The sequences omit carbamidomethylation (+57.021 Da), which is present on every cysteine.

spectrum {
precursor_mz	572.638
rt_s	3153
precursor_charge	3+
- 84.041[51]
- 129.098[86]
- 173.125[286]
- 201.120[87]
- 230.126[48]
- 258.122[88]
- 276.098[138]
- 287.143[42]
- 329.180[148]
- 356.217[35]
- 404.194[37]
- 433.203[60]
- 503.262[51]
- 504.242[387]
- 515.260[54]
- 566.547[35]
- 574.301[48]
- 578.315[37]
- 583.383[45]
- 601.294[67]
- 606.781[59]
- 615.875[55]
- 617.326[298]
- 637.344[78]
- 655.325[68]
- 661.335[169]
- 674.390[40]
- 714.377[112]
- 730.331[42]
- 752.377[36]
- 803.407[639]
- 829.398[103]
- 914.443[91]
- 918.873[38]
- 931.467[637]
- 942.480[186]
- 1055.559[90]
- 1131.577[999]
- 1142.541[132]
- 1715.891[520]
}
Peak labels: 276.10 (y(2)), 404.19 (y(3)), 503.26 (y(4)), 574.30 (y(5)), 661.34 (y(6)), 1131.58 (y(10)), 752.38 (y(13)^2), 829.40 (b(7)), 942.48 (b(8)), 1055.56 (b(9)), 1715.89 (prec), 356.22 (internal EII)
Peptide call: VLDEKDEIISAVKPC
Confidence in the match: confident
Chemical formula: C74H126N18O26S; Share of listed intensity explained: 39%; Bond coverage: 9 of 14; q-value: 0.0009; Protein: Electron transfer flavoprotein subunit beta (CPM_1873, A0A1N5WPW0); Location: 159-173; Taxon: Cuniculiplasma divulgatum

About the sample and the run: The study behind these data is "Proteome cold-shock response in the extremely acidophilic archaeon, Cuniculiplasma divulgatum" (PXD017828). The specimen is from Cuniculiplasma divulgatum. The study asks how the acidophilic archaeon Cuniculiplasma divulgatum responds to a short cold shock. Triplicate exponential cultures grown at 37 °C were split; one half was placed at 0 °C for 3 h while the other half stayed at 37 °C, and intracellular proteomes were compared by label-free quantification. Cells bead-beaten in ammonium bicarbonate with protease inhibitors; RapiGest denaturation, DTT/iodoacetamide, overnight trypsin digestion; glycophosphorylase B standard spiked; nanoACQUITY UPLC with SYNAPT G2-Si label-free quantification. The sample: strain: S5 (JCM 30642T); material: cells; medium: modified DSMZ medium 88. The proteins had been digested by trypsin.